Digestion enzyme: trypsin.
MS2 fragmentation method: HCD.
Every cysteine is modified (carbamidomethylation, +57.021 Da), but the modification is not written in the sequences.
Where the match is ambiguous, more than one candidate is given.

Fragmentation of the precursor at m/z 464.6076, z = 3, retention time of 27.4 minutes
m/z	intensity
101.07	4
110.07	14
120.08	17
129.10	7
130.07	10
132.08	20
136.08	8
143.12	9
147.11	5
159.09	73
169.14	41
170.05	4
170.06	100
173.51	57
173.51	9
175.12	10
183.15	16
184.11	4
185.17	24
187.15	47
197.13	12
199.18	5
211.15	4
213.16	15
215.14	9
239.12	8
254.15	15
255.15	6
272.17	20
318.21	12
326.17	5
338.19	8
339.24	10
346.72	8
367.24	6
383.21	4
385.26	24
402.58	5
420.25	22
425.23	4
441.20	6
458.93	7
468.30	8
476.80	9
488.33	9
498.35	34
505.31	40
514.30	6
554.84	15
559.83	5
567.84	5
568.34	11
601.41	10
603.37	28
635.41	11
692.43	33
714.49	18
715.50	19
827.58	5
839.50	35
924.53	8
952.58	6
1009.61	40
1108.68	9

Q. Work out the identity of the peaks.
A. 175.12 y1, 272.17 y2, 385.26 y3, 498.35 y4, 635.41 y5, 318.21 y5^2+, 692.43 y6, 346.72 y6^2+, 839.50 y7, 420.25 y7^2+, 952.58 y8, 476.80 y8^2+, 1009.61 y9, 505.31 y9^2+, 1108.68 y10, 554.84 y10^2+, 603.37 y11^2+, 402.58 y11^3+, 383.21 b3, 255.15 y2-17, 458.93 prec-17^3+, 169.14 internal-PV-28, 183.15 internal-LP-28, 197.13 internal-PV, 211.15 internal-LP, 254.15 internal-PVG, 367.24 internal-PVGL, 110.07 imm H, 120.08 imm F, 159.09 imm W

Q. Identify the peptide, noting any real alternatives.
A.
- WPVGLFGHLLPR	near certain, 99%